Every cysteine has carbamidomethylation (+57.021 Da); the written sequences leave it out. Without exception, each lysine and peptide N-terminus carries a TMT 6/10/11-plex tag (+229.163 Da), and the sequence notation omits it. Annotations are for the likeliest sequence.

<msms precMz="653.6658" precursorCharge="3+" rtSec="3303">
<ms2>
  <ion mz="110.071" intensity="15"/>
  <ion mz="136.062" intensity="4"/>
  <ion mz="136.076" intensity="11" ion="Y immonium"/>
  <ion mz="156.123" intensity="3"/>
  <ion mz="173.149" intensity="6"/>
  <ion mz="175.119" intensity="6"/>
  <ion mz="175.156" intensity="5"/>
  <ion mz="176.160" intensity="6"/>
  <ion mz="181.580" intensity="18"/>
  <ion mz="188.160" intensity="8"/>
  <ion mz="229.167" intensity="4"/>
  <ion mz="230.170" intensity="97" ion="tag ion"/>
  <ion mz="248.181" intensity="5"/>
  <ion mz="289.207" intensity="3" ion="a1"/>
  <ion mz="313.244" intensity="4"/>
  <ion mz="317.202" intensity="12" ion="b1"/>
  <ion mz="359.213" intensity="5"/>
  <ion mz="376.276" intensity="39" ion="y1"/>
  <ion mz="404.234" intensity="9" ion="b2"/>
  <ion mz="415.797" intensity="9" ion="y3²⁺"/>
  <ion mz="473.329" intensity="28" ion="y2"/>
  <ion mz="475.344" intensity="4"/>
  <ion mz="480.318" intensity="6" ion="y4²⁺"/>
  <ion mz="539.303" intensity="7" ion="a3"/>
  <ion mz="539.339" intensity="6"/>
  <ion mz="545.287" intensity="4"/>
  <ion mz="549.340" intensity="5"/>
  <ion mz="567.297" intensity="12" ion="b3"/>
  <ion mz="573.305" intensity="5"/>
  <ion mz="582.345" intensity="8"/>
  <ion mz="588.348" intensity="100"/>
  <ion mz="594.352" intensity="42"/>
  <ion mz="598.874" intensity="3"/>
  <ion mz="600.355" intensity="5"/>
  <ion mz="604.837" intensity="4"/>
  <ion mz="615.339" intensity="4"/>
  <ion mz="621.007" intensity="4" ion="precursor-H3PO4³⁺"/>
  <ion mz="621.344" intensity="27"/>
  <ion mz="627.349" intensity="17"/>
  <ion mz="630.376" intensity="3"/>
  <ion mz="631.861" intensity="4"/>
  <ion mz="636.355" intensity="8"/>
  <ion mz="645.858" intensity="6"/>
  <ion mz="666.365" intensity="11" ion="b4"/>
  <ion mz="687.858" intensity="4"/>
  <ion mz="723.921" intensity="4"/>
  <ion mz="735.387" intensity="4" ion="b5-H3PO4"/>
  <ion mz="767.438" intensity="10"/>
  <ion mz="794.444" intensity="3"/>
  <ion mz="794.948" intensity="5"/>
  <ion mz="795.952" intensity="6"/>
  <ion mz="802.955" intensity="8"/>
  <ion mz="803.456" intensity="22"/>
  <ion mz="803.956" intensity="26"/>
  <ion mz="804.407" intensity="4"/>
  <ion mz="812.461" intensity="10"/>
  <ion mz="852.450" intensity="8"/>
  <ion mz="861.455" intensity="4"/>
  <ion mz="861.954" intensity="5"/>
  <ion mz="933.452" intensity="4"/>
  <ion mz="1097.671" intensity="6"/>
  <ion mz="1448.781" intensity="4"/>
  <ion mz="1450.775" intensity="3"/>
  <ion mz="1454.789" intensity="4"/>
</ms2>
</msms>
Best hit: SSYVS(+79.97)S(+79.97)EKPK
Confidence: 99%
Elemental formula: C72[13C]12H140N15[15N]3O30P2
Intensity explained: 34%
Precursor neutral mass: 1957.976 Da
Order not shown by the fragments: none

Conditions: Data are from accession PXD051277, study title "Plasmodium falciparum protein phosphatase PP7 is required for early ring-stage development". organism=Plasmodium falciparum 3D7. Conditions of this sample: strain: 3D7 DiCre PP7-HA:loxP; material: schizonts (saponin-lysed parasite pellet); medium: RPMI 1640 with Albumax II in human erythrocytes; extract: SMOAC phosphopeptide enrichment, basic reversed-phase fractionation; tmt channels: vehicle (DMSO) vs rapamycin-induced PP7 disruption, 5 each; fraction: fraction 4. Proteins were cut into peptides with trypsin. The peptide ions were fragmented by HCD; the mass spectrometer was Orbitrap Eclipse.